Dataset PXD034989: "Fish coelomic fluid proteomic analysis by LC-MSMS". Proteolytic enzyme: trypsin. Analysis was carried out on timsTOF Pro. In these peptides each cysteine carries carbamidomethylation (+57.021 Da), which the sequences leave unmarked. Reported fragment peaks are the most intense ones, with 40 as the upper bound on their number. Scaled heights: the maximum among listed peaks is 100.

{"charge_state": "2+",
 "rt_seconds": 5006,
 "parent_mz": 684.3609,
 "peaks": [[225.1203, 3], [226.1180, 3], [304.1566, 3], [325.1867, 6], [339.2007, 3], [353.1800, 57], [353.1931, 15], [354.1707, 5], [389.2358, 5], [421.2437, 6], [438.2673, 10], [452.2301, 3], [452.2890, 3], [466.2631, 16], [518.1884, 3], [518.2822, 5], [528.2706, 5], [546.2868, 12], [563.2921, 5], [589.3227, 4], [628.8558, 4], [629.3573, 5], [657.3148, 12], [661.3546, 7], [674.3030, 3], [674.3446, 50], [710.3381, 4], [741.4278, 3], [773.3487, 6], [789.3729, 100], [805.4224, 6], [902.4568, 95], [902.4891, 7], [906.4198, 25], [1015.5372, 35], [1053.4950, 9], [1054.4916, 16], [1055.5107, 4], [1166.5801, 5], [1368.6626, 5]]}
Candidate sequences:
- (-17.03)-QIQILDQELER | 99%
Mods: cyclisation to pyroglutamate on the N-terminus; Calculated mass: 1366.7092 Da; Share of listed intensity explained: 72%; Backbone bonds with an ion: 7 of 10; Residues whose order the peaks leave open: Q1-I2, E8-L9, E10-R11
Fragment annotation:
| m/z | ion |
|---|---|
| 304.1566 | y2 |
| 546.2868 | y4 |
| 674.3446 | y5 |
| 789.3729 | y6 |
| 902.4568 | y7 |
| 1015.5372 | y8 |
| 225.1203 | b2 |
| 353.1800 | b3 |
| 466.2631 | b4 |
| 528.2706 | y4-H2O |
| 657.3148 | y5-NH3 |
| 563.2921 | y9-H2O++ |
| 325.1867 | a3 |
| 438.2673 | a4 |